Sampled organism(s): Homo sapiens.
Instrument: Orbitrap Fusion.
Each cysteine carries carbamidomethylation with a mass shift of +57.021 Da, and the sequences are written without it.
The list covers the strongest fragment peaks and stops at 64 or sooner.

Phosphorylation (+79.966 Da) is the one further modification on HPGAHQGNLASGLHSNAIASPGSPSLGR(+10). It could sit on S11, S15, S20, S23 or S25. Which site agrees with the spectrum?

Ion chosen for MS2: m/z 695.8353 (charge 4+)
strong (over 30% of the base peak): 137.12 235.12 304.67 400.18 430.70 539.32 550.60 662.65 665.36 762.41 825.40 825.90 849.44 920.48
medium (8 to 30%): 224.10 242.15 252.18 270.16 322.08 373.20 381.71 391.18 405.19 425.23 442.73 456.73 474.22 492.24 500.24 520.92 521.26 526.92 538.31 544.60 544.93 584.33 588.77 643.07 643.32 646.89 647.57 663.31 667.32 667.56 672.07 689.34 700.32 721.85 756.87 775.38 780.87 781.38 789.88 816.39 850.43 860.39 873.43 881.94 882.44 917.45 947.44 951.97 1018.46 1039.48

site: S23 | peptide: HPGAHQGNLASGLHSNAIASPGS(ph)PSLGR(+10). Looking at y5^2 at 270.16 and y5 at 539.32, the match is with S23, not with S25. S23 fits y8^2 at 430.70 and y8 at 860.39; the alternative, S20, fails to. A modification at S23 accounts for y8^2 at 430.70, b17^3 at 550.60 and b17^2 at 825.40, whereas one at S15 does not.

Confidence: very strong
Ions assigned: y5 539.32, y8-98 762.41, y8^2 430.70, b17^3 550.60, b17^2 M+1 825.90, y10-98 920.48, y6-98^2 304.67, b17^2 825.40, b2 235.12, y7-98 665.36, b8^2 400.18, y8 860.39, b16^3 526.92, b18^2 M+1 882.44, b17-18^2 816.39, b9^2 456.73, y10 1018.46, y8-98^2 381.71, b16^2 789.88, b18^2 881.94, b5 500.24, y9^2 474.22, b18-17^2 873.43, y18-98^2 850.43, b16-18^2 M+1 781.38, int PGS(ph) 322.08, b19^2 917.45, y2 242.15, b14^2 689.34, b10^2 492.24, b20-18^2 951.97, y5^2 270.16, b16-18^2 780.87, b8-18^2 391.18